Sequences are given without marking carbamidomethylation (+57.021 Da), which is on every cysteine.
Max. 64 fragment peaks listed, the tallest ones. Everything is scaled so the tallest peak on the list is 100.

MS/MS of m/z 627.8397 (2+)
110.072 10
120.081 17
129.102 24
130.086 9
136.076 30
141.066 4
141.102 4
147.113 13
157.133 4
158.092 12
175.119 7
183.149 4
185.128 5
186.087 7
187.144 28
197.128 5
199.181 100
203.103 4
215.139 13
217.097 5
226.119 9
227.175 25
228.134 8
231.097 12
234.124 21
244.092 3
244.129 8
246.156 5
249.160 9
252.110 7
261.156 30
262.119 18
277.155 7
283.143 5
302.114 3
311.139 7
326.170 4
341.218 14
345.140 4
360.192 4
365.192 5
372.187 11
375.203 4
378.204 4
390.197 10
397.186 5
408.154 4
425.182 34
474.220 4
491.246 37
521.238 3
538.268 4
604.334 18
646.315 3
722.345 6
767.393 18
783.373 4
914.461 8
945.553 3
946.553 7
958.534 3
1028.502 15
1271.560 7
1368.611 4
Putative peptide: LINFYITENK
Conf.: 99%
Alternatives: none
PTMs: none
Molecular formula: C59H91N13O17
Precursor error: -0.6 ppm
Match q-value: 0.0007
Measured neutral mass: 1253.665 Da
Fragment assignments: 199.181 = a2, 491.246 = y4, 425.182 = int. NFY, 261.156 = y2, 136.076 = immonium Y, 187.144 = int. IT-CO, 227.175 = b2, 129.102 = y1-H2O, 234.124 = int. NF-CO, 262.119 = int. NF, 767.393 = y6, 604.334 = y5, 120.081 = immonium F, 1028.502 = y8, 341.218 = b3, 215.139 = int. IT, 147.113 = y1, 231.097 = int. TE, 372.187 = y3-H2O, 390.197 = y3, 249.160 = int. YI-CO, 130.086 = y1-NH3, 244.129 = y2-NH3, 228.134 = int. IN, 914.461 = y7, 311.139 = int. FY, 277.155 = int. YI, 197.128 = int. IT-H2O, 283.143 = int. FY-CO, 538.268 = int. INFY, 378.204 = int. YIT, 203.103 = int. TE-CO, 474.220 = y4-NH3, 375.203 = int. INF, 360.192 = int. YIT-H2O, 345.140 = int. TEN, 244.092 = int. EN

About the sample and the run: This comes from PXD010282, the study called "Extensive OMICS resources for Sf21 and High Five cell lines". Species listed for the study: Spodoptera frugiperda and Trichoplusia ni. Recorded for this sample: strain: Sf21; material: cells; extract: tryptic peptides, high pH reversed-phase prefractionated; method: MaxQuant Andromeda peak list, HCD FTMS. Proteolysis: trypsin. Where isotope peaks gave a fragment's charge, it was converted to its singly charged m/z.